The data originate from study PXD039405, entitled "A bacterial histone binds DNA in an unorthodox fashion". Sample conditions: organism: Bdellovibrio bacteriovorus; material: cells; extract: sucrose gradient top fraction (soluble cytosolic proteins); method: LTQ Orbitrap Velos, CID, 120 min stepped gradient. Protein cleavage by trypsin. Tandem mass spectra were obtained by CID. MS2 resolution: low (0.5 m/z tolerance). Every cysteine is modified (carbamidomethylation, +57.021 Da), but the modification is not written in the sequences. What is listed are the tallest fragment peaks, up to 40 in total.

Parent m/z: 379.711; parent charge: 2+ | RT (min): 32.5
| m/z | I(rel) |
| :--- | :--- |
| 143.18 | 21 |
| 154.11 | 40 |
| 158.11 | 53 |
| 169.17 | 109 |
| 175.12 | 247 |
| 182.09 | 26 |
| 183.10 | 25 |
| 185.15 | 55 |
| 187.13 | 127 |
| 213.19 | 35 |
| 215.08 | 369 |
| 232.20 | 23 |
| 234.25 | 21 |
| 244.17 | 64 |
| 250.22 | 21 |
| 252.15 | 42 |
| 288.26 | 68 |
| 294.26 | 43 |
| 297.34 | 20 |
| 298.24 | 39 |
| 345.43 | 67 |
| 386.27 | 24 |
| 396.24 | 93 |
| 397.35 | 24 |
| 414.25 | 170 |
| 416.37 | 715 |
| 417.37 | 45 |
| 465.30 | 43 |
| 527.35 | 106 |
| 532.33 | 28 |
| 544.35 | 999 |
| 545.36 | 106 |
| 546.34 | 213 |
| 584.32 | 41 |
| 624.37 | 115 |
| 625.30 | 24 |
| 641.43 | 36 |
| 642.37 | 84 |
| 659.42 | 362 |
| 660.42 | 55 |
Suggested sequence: VDQAGLR
Chance of being right: 99%
Modified residues: none; Bond coverage: 6 of 6; Observed mass: 757.407 Da; Order not fixed by the main ion series: none
Explained peaks:
ion	m/z
y1	175.12
y2	288.26
y4	416.37
y5	544.35
y6	659.42
b2	215.08
b4	414.25
b6	584.32
y1-NH3	158.11
y5-NH3	527.35
y6-H2O	641.43
y6-NH3	642.37
b4-H2O	396.24
a2	187.13
a4	386.27
y4+i	417.37
y5+i	545.36
y6+i	660.42